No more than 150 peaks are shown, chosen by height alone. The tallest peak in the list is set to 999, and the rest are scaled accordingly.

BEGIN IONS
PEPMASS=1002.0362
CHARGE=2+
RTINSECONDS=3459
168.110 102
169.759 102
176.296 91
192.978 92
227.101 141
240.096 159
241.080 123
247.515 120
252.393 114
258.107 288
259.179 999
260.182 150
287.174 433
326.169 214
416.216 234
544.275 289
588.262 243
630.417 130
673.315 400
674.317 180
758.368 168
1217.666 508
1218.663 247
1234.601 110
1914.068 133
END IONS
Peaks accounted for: 630.417 = y6 | 1217.666 = y11 | 287.174 = b2 | 416.216 = b3 | 544.275 = b4 | 673.315 = b5 | 259.179 = a2 | 227.101 = internal PE | 240.096 = internal EQ-H2O | 258.107 = internal EQ | 326.169 = internal PEV | 588.262 = internal PEVFD | 260.182 = a2 iso1 | 674.317 = b5 iso1 | 1218.663 = y11 iso1
Top candidate: (+26)-LFEQEIPEVFDGLITVK (prob. 40%)
Measured neutral mass: 2002.058 Da

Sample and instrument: This sample is of Flavobacterium johnsoniae UW101 origin. Sample details: strain: UW101; material: soluble fraction; extract: SDS-PAGE gel bands, trypsin digest. The proteins underwent trypsin digestion. Spectra from Orbitrap Fusion Lumos.